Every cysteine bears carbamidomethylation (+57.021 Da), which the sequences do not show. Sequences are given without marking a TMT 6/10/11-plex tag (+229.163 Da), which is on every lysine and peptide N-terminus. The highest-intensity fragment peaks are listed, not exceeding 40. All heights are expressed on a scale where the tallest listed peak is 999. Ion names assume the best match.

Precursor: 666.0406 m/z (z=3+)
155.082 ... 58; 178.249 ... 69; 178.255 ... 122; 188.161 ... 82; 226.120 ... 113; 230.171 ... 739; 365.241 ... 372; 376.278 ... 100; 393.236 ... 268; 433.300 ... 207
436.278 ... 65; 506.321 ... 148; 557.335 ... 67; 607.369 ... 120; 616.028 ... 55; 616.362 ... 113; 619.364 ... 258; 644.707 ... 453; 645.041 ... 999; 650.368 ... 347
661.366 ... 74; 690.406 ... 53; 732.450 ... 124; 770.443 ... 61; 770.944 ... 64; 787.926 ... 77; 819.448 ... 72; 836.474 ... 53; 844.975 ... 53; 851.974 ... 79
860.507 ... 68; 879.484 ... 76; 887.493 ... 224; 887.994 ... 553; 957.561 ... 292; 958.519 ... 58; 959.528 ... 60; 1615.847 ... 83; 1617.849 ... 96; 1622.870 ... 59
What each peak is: 376.278 -> y1 | 433.300 -> y2 | 619.364 -> y4 | 732.450 -> y5 | 860.507 -> y7 | 957.561 -> y8 | 557.335 -> y9²⁺ | 393.236 -> b1 | 506.321 -> b2 | 607.369 -> b3 | 690.406 -> b4-CH4SO | 819.448 -> b5-CH4SO | 365.241 -> a1 | 644.707 -> p-CH4SO³⁺ | 226.120 -> internal PGA | 230.171 -> intact tag | 645.041 -> p-CH4SO³⁺ 13C
Ranking:
* YLTM[Oxidation]ERPGALGEGK [confident, 98%]
Modified residues: oxidation on M4
Elemental formula: C82[13C]8H148N20[15N]2O26S
Theoretical neutral mass: 1995.0865 Da
Mass error: +6.7 ppm
Bond coverage: 10 of 13
From protein: DNA-directed RNA polymerase subunit beta' (rpoC, Q250N9)
Cleavage: one end was not made by the enzyme
Residues whose order the peaks leave open: M4-E5, G8-A9, G11-E12

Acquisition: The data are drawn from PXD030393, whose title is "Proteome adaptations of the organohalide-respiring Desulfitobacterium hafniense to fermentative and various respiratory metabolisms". Taxon: Desulfitobacterium hafniense DCB-2. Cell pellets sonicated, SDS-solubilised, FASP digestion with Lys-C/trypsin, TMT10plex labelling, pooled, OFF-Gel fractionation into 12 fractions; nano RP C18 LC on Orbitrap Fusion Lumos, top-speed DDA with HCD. Recorded for this sample: strain: DCB-2; material: cells; extract: OFF-Gel peptide fraction; fraction: 07. The peptides result from digestion with trypsin. Instrument: Orbitrap Fusion Lumos, HCD.